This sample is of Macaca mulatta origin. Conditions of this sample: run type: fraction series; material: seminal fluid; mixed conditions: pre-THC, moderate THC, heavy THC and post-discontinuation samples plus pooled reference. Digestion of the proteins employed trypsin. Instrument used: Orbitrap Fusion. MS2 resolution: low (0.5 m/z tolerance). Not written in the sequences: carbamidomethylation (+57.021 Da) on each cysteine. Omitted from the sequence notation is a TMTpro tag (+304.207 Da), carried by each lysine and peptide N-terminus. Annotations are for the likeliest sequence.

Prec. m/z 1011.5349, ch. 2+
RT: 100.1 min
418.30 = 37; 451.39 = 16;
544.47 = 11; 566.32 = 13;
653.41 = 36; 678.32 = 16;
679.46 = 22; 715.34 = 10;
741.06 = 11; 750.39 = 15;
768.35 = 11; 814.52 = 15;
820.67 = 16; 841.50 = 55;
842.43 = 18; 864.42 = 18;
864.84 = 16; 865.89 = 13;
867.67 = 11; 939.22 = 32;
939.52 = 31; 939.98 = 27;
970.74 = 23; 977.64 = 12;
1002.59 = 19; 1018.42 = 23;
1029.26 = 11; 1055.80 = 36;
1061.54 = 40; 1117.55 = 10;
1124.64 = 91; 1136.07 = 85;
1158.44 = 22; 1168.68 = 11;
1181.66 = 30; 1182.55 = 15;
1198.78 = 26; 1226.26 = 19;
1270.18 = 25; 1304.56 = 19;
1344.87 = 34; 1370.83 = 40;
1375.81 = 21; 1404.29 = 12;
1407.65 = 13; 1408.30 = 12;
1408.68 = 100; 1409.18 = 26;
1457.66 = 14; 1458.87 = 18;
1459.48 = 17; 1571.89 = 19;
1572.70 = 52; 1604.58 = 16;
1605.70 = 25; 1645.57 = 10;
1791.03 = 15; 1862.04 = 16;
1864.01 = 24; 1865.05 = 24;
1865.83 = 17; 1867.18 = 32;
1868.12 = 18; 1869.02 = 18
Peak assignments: b1 = 418.30 | y1 = 451.39 | y2 = 566.32 | y3 = 653.41 | b3 = 678.32 | y4-H2O = 750.39 | y4 = 768.35 | b4 = 841.50 | b4 iso1 = 842.43 | p-H2O^2 = 1002.59 | y6 = 1018.42 | y7 = 1181.66 | y7 iso1 = 1182.55 | y8 = 1344.87 | y9 = 1457.66 | b10 = 1571.89 | y10 = 1604.58
Best candidate: LFLYYYSDSDK
How sure: confident, 99%
Next best: none
Chemical formula: C84[13C]14H142N14[15N]4O27
Calculated monoisotopic mass: 2021.0643 Da
Precursor mass error: -4.5 ppm
Backbone bonds with an ion: 9 of 10
Order taken from the database: Y6-S7